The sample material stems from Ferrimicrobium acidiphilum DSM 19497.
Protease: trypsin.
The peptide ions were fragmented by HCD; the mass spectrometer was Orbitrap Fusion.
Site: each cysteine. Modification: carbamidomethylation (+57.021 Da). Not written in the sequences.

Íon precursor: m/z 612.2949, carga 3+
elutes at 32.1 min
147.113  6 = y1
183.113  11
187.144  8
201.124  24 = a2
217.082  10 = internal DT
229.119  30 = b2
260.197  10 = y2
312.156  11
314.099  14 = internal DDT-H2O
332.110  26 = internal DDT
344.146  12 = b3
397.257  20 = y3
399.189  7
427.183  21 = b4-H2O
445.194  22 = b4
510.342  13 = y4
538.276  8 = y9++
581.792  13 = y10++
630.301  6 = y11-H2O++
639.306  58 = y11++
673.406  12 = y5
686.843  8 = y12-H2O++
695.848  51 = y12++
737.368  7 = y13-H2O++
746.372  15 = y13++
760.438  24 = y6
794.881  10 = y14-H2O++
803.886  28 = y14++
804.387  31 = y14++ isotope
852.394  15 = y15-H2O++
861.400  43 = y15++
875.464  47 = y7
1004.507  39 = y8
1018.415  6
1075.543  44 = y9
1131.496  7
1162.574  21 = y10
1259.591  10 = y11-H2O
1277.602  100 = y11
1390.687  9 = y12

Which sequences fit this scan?
IDDTLN(+0.98)SAEDSYLHLK (0.99)

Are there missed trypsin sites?
Missed sites: 0.